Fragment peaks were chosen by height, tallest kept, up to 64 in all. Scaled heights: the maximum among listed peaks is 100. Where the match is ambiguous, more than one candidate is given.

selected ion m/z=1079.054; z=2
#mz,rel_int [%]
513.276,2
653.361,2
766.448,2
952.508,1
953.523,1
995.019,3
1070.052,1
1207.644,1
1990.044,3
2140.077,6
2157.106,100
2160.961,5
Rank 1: not identified

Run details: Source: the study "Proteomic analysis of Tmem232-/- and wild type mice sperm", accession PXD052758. Biological source: Mus musculus. Conditions of this sample: material: sperm from caudal epididymis; time: 8 weeks old; multiplexed genotypes: Tmem232 knockout and wild type. The protease used was trypsin. The instrument was timsTOF Pro. These are deconvoluted peaks, so an ion of higher charge, the precursor included, can appear at its 1+ m/z.